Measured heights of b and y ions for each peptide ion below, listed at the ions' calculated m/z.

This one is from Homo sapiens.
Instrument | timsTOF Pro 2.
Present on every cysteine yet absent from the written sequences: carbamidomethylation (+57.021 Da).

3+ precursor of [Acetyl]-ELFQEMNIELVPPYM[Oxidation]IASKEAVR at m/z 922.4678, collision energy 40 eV
432.213 100 b3+
640.837 71 y11++
1047.482 66 b8+
1183.614 80 y10+

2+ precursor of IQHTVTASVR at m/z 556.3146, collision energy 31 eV
432.257 60 y4+
533.304 15 y5+
632.373 77 y6+
733.420 100 y7+
870.479 30 y8+

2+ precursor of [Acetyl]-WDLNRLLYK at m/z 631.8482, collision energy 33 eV
310.176 100 y2+
423.260 66 y3+
536.344 82 y4+
727.352 45 b5+
840.436 62 b6+
953.520 54 b7+

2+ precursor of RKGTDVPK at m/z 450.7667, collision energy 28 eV
244.166 33 y2+
285.203 43 b2+
343.234 29 y3+
558.299 100 b5+
559.309 8 y5+
616.330 21 y6+
657.368 43 b6+

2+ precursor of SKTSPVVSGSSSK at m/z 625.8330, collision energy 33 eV
317.182 34 b3+
321.177 81 y3+
404.214 62 b4+
465.230 36 y5+
552.262 82 y6+
600.335 62 b6+
651.331 58 y7+
786.436 14 b8+
847.452 16 y9+
934.484 100 y10+
1017.521 16 b11+
1035.532 81 y11+

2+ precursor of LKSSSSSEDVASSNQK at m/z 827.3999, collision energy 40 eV
416.250 49 b4+
476.246 94 y4+
634.315 70 y6+
677.346 43 b7+
848.411 47 y8+
977.453 100 y9+
1091.521 23 b11+
1325.582 21 y13+
1412.614 81 y14+

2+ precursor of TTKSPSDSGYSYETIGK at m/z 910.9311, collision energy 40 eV
317.218 12 y3+
331.198 64 b3+
418.230 85 b4+
418.266 20 y4+
547.309 75 y5+
710.372 21 y6+
717.341 37 b7+
797.404 38 y7+
1104.521 41 y10+
1274.554 10 b12+
1403.596 11 b13+
1403.633 100 y13+
1490.665 22 y14+
1618.760 29 y15+

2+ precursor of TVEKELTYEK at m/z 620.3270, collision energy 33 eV
439.219 32 y3+
458.261 40 b4+
540.266 30 y4+
653.350 100 y5+
782.393 12 y6+
801.435 46 b7+
910.488 26 y7+
1039.531 63 y8+

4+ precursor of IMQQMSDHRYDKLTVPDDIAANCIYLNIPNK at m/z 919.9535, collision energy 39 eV
358.208 66 y3+
471.293 100 y4+
501.249 50 b4+
567.802 39 y9++
585.336 81 y5+
632.289 23 b5+
660.342 58 y11++
698.420 45 y6+
719.321 36 b6+
752.403 11 y13++
823.893 52 b13++
834.348 22 b7+
861.483 39 y7+
915.956 60 y16++
923.951 27 b15++
972.477 31 b16++
974.567 51 y8+
1087.504 39 b18++
1127.508 48 b9+
1134.598 42 y9+
1136.604 13 y20++
1144.046 43 b19++
1179.564 24 b20++
1215.083 43 b21++
1248.641 41 y10+
1272.104 41 b22++
1319.678 47 y11+
1352.120 69 b23++
1390.715 85 y12+
1405.599 20 b11+
1408.662 24 b24++

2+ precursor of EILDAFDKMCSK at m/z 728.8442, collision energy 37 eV
234.145 63 y2+
243.134 12 b2+
356.218 58 b3+
394.175 100 y3+
471.245 86 b4+
525.216 83 y4+
542.282 52 b5+
653.311 12 y5+
689.350 12 b6+
768.338 13 y6+
804.377 11 b7+
915.406 27 y7+
986.443 60 y8+
1063.513 25 b9+
1101.470 91 y9+
1214.554 52 y10+
1223.543 56 b10+

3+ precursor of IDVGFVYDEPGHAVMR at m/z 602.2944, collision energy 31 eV
229.118 100 b2+
306.159 42 y2+
328.187 47 b3+
384.203 50 y7++
405.228 57 y3+
448.724 26 y8++
476.265 47 y4+
506.237 30 y9++
587.769 62 y10++
613.324 58 y5+
631.345 23 b6+
637.303 10 y11++
670.345 12 y6+
710.838 70 y12++
739.348 10 y13++
750.362 27 b14++
767.398 61 y7+
846.396 64 y15++
896.441 22 y8+
1011.468 40 y9+
1174.531 53 y10+
1273.599 28 y11+

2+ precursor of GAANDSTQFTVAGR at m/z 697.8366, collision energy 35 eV
303.178 70 y3+
650.362 69 y6+
778.421 40 y7+
879.468 64 y8+
966.500 100 y9+
1081.527 62 y10+
1163.533 44 b12+
1195.570 14 y11+
1266.607 16 y12+